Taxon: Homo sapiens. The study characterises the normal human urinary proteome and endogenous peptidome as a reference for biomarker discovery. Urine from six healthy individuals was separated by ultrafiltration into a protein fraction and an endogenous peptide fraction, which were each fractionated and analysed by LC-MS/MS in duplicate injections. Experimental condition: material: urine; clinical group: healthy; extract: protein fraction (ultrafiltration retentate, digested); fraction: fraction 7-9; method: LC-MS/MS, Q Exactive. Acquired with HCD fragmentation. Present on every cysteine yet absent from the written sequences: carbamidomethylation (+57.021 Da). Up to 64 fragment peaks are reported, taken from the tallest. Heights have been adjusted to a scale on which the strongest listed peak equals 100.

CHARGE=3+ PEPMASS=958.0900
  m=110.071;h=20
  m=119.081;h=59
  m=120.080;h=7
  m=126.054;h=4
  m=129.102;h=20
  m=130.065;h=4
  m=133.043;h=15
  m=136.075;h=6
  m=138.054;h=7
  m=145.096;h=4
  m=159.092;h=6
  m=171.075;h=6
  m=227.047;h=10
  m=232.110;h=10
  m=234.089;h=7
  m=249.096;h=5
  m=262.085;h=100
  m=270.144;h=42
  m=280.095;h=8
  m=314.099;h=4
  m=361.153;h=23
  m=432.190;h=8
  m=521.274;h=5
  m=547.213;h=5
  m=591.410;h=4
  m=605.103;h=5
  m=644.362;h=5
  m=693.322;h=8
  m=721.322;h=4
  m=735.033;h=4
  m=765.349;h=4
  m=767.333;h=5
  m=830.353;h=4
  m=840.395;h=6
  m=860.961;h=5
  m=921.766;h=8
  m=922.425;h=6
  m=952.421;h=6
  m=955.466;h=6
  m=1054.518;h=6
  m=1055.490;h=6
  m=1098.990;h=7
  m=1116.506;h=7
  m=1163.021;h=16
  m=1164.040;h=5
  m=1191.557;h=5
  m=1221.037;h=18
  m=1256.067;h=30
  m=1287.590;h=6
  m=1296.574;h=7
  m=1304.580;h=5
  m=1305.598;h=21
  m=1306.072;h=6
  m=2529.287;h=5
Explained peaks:
y2 +CT	280.095
y4 +KL	521.274
y6 +GD	693.322
y7 +F	840.395
y9 +TL	1054.518
y20++	1163.021
y22++ +AD	1256.067
y23++ +V	1305.598
b2 +TC	262.085
b3 +V	361.153
b4 +A	432.190
b5 +D	547.213
b23++	1296.574
b23-H2O++	1287.590
a2	234.089
imm(H)	110.071
imm(F)	120.080
imm(C(cam))	133.043
Top hit: TCVADESAENCDKSLHTLFGDKLCT isolated at M+1
Estimated confidence: very likely, 85%
Chemical formula: C117H187N33O45S3
Explained intensity: 49%
Protein's organism: Homo sapiens
Precursor neutral mass: 2871.248 Da (M+1 peak)
Order not shown by the fragments: T1-C2, E6-H16, T17-L18, G20-D21, K22-L23, C24-T25